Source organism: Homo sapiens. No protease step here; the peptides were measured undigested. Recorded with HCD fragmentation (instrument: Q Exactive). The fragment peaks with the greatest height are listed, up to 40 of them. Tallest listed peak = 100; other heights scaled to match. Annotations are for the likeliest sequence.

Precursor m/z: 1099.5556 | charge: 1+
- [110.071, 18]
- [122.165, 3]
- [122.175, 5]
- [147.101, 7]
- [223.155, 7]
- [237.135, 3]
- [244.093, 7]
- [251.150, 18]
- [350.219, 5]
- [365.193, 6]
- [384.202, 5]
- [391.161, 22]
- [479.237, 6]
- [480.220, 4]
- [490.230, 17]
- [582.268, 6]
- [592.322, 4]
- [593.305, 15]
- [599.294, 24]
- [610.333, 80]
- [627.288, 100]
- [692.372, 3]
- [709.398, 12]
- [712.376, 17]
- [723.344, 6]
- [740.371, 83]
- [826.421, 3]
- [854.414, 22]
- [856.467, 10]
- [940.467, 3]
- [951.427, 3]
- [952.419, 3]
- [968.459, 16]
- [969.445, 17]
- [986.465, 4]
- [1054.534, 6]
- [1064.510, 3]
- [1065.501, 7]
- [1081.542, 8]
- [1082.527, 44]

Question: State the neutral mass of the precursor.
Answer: Multiplying (m/z − 1.00728) by 1 gives a neutral mass of 1098.548 Da.

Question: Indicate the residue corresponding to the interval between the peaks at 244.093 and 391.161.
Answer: It works out to 147.068, which fits phenylalanine (F) (residue mass 147.068).

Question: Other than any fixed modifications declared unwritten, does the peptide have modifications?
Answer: No.

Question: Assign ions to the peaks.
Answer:
y5: 610.333
y6: 709.398
y7: 856.467
b2: 244.093
b3: 391.161
b4: 490.230
b5: 627.288
b6: 740.371
b7: 854.414
b8: 968.459
y5-17: 593.305
y6-17: 692.372
b6-17: 723.344
b8-17: 951.427
a5: 599.294
a6: 712.376
a7: 826.421
a8: 940.467
p-18: 1081.542
p-17: 1082.527
internal HI-28: 223.155
internal VH: 237.135
internal HI: 251.150
internal VHI: 350.219
internal HIN: 365.193
internal FVH: 384.202
internal HINN: 479.237
imm. H: 110.071

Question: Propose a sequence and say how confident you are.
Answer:
- NEFVHINNL | very high, 99%

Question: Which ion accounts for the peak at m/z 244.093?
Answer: That peak, m/z 244.093, is b2: the first 2 residues (NE), charge 1+.

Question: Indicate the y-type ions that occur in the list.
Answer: y5, y6 and y7.